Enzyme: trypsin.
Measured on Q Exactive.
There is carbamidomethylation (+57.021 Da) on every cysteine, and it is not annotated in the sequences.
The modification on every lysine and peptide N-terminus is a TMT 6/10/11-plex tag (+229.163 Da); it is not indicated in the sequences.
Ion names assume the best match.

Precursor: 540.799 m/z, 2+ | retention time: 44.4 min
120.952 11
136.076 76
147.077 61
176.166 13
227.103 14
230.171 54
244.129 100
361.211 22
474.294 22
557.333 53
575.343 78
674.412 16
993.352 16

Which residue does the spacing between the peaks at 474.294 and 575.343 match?
The spacing comes out at 101.049. That corresponds to threonine (T), residue mass 101.048.

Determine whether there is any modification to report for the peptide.
No reportable modification.

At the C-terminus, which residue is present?
Glutamine, i.e. Q.

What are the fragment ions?
147.077 is y1 +Q, 244.129 is y2 +P, 361.211 is b1 +M, 474.294 is b2 +L, 575.343 is b3 +T, 674.412 is b4 +V, 227.103 is y2-NH3, 557.333 is b3-H2O, 136.076 is Imm-Y, 230.171 is whole tag

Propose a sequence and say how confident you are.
{"MLTVYPQ": "99%"}

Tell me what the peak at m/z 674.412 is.
The peak at m/z 674.412 is assigned to b4, which represents the first 4 residues (MLTV), charge 1+.

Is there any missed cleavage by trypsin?
None present.

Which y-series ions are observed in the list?
y1 and y2.